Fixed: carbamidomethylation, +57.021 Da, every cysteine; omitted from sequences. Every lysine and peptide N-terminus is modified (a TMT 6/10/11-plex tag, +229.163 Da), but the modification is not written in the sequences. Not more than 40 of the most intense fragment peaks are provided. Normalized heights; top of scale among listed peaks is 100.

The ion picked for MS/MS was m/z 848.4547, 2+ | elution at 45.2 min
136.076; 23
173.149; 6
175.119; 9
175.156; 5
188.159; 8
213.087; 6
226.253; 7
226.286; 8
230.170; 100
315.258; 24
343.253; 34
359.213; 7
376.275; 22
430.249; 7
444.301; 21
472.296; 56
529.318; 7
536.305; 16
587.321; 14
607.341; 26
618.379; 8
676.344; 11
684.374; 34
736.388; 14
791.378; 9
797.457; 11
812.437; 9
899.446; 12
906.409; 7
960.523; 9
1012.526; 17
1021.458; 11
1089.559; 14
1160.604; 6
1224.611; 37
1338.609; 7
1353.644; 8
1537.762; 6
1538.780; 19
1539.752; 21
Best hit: LEPDLYEACK - confident, 99%
Elemental formula: C70[13C]8H124N14[15N]2O23S
Calculated monoisotopic mass: 1694.8955 Da
Bond coverage: 8 of 9
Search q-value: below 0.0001
Neutral mass: 1694.895 Da
Residues the ladder does not order: P3-D4
Annotated peaks:
- y1, 376.28
- y2, 536.31
- y3, 607.34
- y4, 736.39
- y5, 899.45
- y6, 1012.53
- y8, 1224.61
- y9, 1353.64
- b1, 343.25
- b2, 472.30
- b4, 684.37
- b5, 797.46
- b6, 960.52
- b7, 1089.56
- b8, 1160.60
- a1, 315.26
- a2, 444.30
- int(PD), 213.09
- Y immonium, 136.08
- tag ion, 230.17

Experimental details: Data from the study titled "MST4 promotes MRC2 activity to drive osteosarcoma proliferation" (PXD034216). Species: Homo sapiens. The study examines how the kinase MST4 drives osteosarcoma cell proliferation. SaOS-2 osteosarcoma cells overexpressing MST4 were compared with empty-vector control cells (three dish replicates each) by TMT-labelled quantitative proteomics, with follow-up PRM validation and siRNA knockdown of candidate proteins. Sample details: strain: SaOS-2; material: osteosarcoma cells; tmt mix: MST4 overexpression and empty vector control, three replicates each. Proteolytic enzyme: trypsin. Instrument and fragmentation method: Orbitrap Fusion, HCD.